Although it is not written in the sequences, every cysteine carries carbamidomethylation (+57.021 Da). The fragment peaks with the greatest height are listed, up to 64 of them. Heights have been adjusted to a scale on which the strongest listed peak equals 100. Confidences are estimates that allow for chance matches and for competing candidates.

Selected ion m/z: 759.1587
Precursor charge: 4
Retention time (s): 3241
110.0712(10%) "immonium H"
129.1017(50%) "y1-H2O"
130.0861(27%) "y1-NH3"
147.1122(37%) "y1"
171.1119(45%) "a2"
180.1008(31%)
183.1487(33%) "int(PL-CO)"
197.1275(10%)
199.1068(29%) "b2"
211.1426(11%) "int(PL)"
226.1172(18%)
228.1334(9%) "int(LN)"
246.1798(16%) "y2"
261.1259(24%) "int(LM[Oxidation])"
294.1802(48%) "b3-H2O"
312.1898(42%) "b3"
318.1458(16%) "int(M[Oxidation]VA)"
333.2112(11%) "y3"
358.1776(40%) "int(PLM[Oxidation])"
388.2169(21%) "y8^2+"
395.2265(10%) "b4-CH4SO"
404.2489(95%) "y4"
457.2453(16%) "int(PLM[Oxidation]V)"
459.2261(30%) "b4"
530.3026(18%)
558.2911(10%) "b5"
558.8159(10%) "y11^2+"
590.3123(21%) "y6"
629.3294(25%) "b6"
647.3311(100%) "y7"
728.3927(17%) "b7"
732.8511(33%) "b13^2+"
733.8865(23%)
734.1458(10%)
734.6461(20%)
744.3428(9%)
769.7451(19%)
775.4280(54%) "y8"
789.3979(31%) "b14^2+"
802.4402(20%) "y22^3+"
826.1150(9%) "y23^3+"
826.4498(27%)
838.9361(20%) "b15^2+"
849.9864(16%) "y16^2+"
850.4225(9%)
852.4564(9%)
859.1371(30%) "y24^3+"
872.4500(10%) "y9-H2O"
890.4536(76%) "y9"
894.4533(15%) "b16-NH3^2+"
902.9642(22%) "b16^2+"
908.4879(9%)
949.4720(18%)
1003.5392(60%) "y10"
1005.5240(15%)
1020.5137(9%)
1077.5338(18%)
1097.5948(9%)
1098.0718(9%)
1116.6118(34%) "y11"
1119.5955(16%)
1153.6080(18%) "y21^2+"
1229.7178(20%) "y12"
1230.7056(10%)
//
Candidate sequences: {"TPLM[Oxidation]VAVLNNHEELVQLLLDKGADASVK": "99%"}
Modified residues: oxidation on M4
Elemental formula: C133H225N35O43S
Explained intensity: 80%
Bonds covered: 21 of 27
Observed mass: 3032.606 Da
Order taken from the database: T1-P2, L8-E12, A23-D24

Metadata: Species: Homo sapiens. Protease: trypsin. The peptide ions were fragmented by HCD.